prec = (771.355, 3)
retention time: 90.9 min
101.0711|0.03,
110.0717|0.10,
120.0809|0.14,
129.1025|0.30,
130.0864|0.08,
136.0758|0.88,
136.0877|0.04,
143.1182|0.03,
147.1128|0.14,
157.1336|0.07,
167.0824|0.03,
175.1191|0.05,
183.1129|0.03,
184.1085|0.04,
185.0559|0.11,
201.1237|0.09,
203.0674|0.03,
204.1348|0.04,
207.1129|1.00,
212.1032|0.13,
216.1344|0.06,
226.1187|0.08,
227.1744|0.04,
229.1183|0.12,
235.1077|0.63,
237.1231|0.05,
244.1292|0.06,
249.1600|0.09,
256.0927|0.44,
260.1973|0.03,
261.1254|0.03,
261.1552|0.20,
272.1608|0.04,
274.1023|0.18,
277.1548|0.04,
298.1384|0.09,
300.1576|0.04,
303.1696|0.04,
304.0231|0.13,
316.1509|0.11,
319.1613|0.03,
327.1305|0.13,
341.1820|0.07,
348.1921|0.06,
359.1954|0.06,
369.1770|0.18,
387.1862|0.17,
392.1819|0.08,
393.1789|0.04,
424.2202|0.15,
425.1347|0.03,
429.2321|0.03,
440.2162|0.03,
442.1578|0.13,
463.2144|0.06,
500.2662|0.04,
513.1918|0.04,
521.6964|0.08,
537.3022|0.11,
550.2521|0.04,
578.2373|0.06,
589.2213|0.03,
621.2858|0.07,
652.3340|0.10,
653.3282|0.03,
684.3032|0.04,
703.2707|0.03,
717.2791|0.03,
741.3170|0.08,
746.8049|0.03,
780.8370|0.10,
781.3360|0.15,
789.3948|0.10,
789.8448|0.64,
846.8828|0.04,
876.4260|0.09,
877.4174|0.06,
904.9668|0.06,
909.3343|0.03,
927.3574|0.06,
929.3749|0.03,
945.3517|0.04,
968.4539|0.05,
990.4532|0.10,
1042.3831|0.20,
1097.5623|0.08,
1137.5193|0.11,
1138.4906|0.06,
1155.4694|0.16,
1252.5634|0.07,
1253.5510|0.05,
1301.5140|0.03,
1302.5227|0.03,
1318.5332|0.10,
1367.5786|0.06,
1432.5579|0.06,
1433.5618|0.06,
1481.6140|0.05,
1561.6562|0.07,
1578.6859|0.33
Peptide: AYLDSAIPNDDFNSHDIYNK, very high
Modified residues: none; Elemental formula: C102H146N26O36; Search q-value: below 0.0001; Species: Helicobacter cinaedi; Measured neutral mass: 2311.043 Da; Residues the ladder does not order: A1-Y2
Annotated peaks:
ion	m/z
y1+	147.1128
y2+	261.1552
y3+	424.2202
y4+	537.3022
y5+	652.3340
y6+	789.3948
y7+	876.4260
y8+	990.4532
y9+	1137.5193
y10+	1252.5634
y11+	1367.5786
y11++	684.3032
y12+	1481.6140
y12++	741.3170
y13+	1578.6859
y13++	789.8448
b2+	235.1077
b3+	348.1921
b4+	463.2144
b5+	550.2521
b6+	621.2858
y1-H2O+	129.1025
y1-NH3+	130.0864
y2-NH3+	244.1292
y13-NH3+	1561.6562
y13-H2O++	780.8370
y13-NH3++	781.3360
a2+	207.1129
internal PN-CO	184.1085
internal DS-H2O	185.0559
internal LD-CO	201.1237
internal DS	203.0674
internal PN	212.1032
internal LD	229.1183
internal YL-CO	249.1600
internal DSA-H2O	256.0927
internal SAI	272.1608
internal DSA	274.1023
internal YL	277.1548
internal LDS-H2O	298.1384
internal LDS	316.1509
internal PND	327.1305
internal LDSA	387.1862
internal YLD	392.1819
internal IPND	440.2162
internal PNDD	442.1578
internal PNDDF	589.2213
internal PNDDFN	703.2707
immonium H	110.0717
immonium F	120.0809
immonium Y	136.0758

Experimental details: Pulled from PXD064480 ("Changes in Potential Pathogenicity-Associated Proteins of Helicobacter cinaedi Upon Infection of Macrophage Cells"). The origin of the sample is Helicobacter cinaedi CCUG 18818 = ATCC BAA-847. Recorded for this sample: strain: ATCC BAA-847. Proteolysis: trypsin. The instrument used was Q Exactive HF.